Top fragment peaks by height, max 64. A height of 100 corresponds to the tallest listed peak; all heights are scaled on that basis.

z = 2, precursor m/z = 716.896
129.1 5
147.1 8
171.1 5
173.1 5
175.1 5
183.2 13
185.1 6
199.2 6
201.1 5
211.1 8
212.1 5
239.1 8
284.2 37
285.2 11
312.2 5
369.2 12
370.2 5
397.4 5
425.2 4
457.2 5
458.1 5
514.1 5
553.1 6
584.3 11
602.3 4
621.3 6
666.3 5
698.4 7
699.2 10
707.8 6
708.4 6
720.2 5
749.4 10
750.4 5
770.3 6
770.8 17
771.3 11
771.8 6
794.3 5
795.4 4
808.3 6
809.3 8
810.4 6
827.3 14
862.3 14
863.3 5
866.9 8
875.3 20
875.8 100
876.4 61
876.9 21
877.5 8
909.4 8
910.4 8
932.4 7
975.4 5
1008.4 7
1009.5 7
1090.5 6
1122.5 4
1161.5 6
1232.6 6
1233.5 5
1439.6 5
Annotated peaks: 175.1 -> y1, 621.3 -> y5, 749.4 -> y6, 862.3 -> y7, 1090.5 -> y9, 1161.5 -> y10, 1232.6 -> y11, 201.1 -> b2, 183.2 -> b2-H2O, 666.3 -> b7-H2O, 794.3 -> b8-H2O, 173.1 -> a2, 750.4 -> y6 iso1, 863.3 -> y7 iso1, 1233.5 -> y11 iso1
What it could be:
#1 VTAADLLQEGFLR 0.90
Molecular formula: C64H105N17O20
Intensity explained: 15%
From protein: Mitogen-activated protein kinase kinase kinase 15 (Map3k15, A2AQW0)
Position in protein: 901-913
Organism: Mus musculus
Residues whose order the peaks leave open: V1-T2, D5-L6, E9-L12

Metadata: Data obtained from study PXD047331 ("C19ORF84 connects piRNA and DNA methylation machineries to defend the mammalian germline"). Sample: Mus musculus. For digestion, trypsin was used. MS/MS on Orbitrap Fusion Lumos, fragmentation by HCD. Low-resolution MS/MS; allow 0.5 m/z on fragment masses.